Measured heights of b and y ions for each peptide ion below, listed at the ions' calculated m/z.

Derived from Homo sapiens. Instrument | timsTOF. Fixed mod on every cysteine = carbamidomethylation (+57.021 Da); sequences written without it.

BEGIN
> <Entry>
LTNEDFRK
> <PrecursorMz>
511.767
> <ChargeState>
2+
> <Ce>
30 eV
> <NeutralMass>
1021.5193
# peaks
215.139[14] b2;303.214[26] y2
450.282[40] y3;565.309[15] y4
694.352[39] y5;808.395[100] y6
876.421[18] b7;909.442[43] y7
END

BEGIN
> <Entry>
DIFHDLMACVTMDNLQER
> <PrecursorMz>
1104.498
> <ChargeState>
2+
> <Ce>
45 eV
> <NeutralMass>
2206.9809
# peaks
304.162[17] y2;628.273[21] b5
659.347[25] y5;741.357[21] b6
774.374[10] y6;943.434[12] b8
1105.531[100] y9;1202.533[18] b10
1467.639[18] y12;1549.648[8] b13
END

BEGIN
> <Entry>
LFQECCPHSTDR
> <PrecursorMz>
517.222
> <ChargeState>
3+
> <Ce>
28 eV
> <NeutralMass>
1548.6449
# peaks
261.160[11] b2;290.146[5] y2
308.146[7] y5^2;356.672[15] y6^2
389.218[10] b3;391.194[16] y3
436.688[14] y7^2;478.226[47] y4
516.703[21] y8^2;518.261[2] b4
580.237[1] b9^2;581.224[50] y9^2
615.284[21] y5;645.254[50] y10^2
678.292[3] b5;712.337[100] y6
718.788[43] y11^2;838.322[1] b6
872.368[25] y7;1032.399[19] y8
1161.441[17] y9;1289.500[1] y10
END

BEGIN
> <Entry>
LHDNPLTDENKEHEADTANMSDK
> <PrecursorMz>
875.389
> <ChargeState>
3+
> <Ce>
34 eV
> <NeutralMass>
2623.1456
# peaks
251.150[41] b2;609.756[48] y11^2
738.325[70] y13^2;772.360[55] b13^2
836.882[13] b14^2;859.868[20] y15^2
872.400[42] b15^2;1072.974[100] y19^2
1072.978[38] b19^2;1129.995[37] y20^2
1187.509[31] y21^2
END

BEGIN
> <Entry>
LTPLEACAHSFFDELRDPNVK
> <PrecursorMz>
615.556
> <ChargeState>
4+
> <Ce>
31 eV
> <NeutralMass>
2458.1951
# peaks
246.181[54] y2;457.277[88] y4
485.769[100] y8^2;543.283[37] y9^2
572.304[45] y5;616.817[55] y10^2
690.351[32] y11^2;733.867[49] y12^2
802.397[38] y13^2;841.489[33] y7
953.449[38] y16^2;1017.971[55] y17^2
1074.513[29] y18^2;1466.727[26] y12
END

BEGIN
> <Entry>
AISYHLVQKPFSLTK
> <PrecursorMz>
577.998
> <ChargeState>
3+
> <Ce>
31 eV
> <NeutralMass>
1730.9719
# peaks
248.160[35] y2;272.160[96] b3
343.187[20] b6^2;346.703[63] y6^2
448.277[55] y4;524.313[77] y9^2
572.283[34] b5;580.856[30] y10^2
595.345[100] y5;642.859[52] b11^2
649.385[59] y11^2;685.367[22] b6
686.375[17] b12^2;692.398[39] y6
730.917[53] y12^2;774.433[83] y13^2
784.435[42] b7;820.493[34] y7
830.975[29] y14^2;912.494[21] b8
948.551[34] y8;1040.589[28] b9
1047.620[16] y9;1160.704[38] y10
1460.826[31] y12
END

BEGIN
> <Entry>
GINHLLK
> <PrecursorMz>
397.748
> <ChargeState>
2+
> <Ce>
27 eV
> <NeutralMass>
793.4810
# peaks
260.197[46] y2;373.281[100] y3
422.215[22] b4;510.340[74] y4
535.299[34] b5;624.383[42] y5
648.383[96] b6
END

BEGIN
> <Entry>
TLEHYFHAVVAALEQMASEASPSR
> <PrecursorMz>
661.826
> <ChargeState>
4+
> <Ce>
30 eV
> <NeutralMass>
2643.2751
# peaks
359.204[51] y3;446.236[37] y4
464.719[45] b7^2;517.273[45] y5
599.306[55] b10^2;634.825[58] b11^2
644.304[46] b5;646.315[36] y6
670.343[86] b12^2;726.885[58] b13^2
733.348[89] y7;791.407[42] b14^2
804.385[34] y8;855.436[100] b15^2
1098.537[27] b9;1339.679[22] b12
END

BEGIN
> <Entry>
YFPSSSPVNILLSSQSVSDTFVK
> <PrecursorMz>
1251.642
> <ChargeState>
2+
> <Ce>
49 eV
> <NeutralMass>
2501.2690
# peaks
582.256[55] b5;669.288[50] b6
696.356[55] y6;1092.536[70] b10
1097.547[63] y10;1184.579[31] y11
1318.704[100] b12
END

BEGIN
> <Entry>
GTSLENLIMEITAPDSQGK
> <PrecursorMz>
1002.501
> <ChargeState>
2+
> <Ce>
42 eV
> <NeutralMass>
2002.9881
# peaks
419.225[49] y4;488.235[30] b5
602.278[33] b6;631.305[79] y6
702.342[100] y7;715.362[22] b7
803.389[56] y8;828.446[86] b8
916.473[44] y9;959.487[51] b9
1045.516[37] y10;1088.529[65] b10
1176.557[71] y11;1201.613[40] b11
1289.641[45] y12;1302.661[22] b12
1516.768[46] y14
END

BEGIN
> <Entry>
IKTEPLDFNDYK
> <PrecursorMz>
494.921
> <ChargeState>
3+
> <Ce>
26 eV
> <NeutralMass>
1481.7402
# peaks
310.176[52] y2;343.661[98] y5^2
399.224[100] b7^2;472.277[27] b4
506.243[57] y8^2;539.246[44] y4
569.329[53] b5;587.293[53] b10^2
682.413[79] b6;686.314[72] y5
801.341[62] y6;1173.579[30] b10
END

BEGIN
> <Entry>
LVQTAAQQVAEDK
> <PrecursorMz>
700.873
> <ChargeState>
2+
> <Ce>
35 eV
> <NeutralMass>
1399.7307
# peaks
213.160[28] b2;262.140[21] y2
341.218[33] b3;391.182[14] y3
442.266[20] b4;462.219[23] y4
513.303[20] b5;561.288[24] y5
584.340[29] b6;689.346[21] y6
712.399[19] b7;817.405[22] y7
840.457[24] b8;888.442[44] y8
939.526[10] b9;959.479[47] y9
1060.527[100] y10;1188.585[44] y11
END

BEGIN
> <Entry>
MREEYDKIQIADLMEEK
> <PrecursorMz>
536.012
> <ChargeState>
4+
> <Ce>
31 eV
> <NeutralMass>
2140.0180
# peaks
276.155[57] y2;355.152[55] b5^2
405.198[60] y3;533.255[15] b8^2
536.238[30] y4;546.234[29] b4
597.285[66] b9^2;649.323[90] y5
659.358[70] y11^2;709.297[28] b5
746.859[50] b12^2;764.349[100] y6
824.324[54] b6;835.387[30] y7
948.471[46] y8;952.419[29] b7
1065.503[31] b8;1193.562[38] b9
END